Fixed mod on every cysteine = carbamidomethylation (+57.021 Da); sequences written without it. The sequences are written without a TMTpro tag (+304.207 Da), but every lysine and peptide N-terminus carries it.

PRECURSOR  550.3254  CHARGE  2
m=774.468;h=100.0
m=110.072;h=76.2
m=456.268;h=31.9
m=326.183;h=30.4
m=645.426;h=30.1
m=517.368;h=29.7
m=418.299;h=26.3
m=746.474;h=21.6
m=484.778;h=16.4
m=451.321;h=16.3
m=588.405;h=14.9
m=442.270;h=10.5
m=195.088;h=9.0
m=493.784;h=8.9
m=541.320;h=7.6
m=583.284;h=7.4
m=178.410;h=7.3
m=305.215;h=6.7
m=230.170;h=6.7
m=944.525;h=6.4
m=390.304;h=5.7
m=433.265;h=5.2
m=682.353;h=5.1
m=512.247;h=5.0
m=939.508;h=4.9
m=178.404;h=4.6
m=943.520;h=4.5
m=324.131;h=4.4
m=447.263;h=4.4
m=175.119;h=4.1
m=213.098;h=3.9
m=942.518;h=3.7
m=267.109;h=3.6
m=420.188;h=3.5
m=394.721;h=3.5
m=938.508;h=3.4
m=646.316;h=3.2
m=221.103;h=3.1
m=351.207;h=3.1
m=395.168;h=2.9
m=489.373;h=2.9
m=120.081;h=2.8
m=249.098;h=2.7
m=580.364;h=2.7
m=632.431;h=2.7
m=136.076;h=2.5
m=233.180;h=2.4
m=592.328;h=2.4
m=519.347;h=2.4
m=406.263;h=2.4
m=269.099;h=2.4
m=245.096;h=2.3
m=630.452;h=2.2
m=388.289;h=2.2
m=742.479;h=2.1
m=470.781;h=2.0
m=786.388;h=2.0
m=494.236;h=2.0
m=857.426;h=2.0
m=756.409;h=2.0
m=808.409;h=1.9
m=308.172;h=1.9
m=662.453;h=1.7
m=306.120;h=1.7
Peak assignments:
326.183: y3
512.247: y5
583.284: y6
682.353: y7
418.299: b1
517.368: b2
588.405: b3
645.426: b4
774.468: b5
456.268: b6(2+)
484.778: b7(2+)
308.172: y3-H2O
494.236: y5-H2O
447.263: b6-H2O(2+)
390.304: a1
489.373: a2
746.474: a5
541.320: p-H2O(2+)
195.088: internal-HG
249.098: internal-EH-H2O
267.109: internal-EH
306.120: internal-GEH-H2O
324.131: internal-GEH
395.168: internal-AGEH
110.072: immonium H
305.215: intact tag
Proposed peptide: LVAGEHGL, very strong
PTMs: only the fixed ones | Elemental formula: C43[13C]7H83N11[15N]2O14 | Mass error: +0.4 ppm | Intensity explained: 75% | Bond coverage: 7 of 7 | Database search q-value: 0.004 | Measured neutral mass: 1098.636 Da | Stretches of unproven order: none

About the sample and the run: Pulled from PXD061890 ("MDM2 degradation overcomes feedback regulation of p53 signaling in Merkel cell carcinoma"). Species of origin: Homo sapiens. Enzymatic digestion was performed using trypsin. Acquired on Orbitrap Fusion Lumos with HCD.